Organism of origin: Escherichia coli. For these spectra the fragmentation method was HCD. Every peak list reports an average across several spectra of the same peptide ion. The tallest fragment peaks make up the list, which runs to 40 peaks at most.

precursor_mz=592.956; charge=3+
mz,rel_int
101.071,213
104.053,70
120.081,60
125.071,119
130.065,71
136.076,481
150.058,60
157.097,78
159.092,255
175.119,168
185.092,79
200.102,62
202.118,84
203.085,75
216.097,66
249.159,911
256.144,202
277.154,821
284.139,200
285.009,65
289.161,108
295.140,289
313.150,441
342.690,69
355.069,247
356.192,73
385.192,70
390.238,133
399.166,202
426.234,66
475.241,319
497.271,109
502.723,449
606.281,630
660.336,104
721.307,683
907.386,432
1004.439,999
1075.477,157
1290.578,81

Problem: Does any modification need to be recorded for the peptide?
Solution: No modification to report.

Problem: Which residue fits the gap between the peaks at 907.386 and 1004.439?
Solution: The gap is 97.053, which matches proline (P), residue mass 97.053.

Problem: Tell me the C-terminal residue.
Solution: R (arginine).

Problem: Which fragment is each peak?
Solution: 175.119 -> y1; 289.161 -> y2; 475.241 -> y3; 606.281 -> y4; 721.307 -> y5; 907.386 -> y6; 1004.439 -> y7; 502.723 -> y7²⁺; 1075.477 -> y8; 1290.578 -> y10; 277.154 -> b2; 390.238 -> b3; 249.159 -> a2; 157.097 -> internal PS-CO; 185.092 -> internal PS; 200.102 -> internal QA; 216.097 -> internal SQ; 256.144 -> internal PW-CO; 284.139 -> internal PW; 295.140 -> internal PSQ-H2O; 313.150 -> internal PSQ; 399.166 -> internal PWD; 426.234 -> internal IPSQ; 101.071 -> Q immonium; 104.053 -> M immonium; 136.076 -> Y immonium; 159.092 -> W immonium

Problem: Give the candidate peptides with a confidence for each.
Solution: LYIPSQAPWDMWNR, 99%

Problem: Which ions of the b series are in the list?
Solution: b2 and b3.

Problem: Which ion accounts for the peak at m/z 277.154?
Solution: What appears at m/z 277.154 is b2, namely the first 2 residues (LY), charge 1+.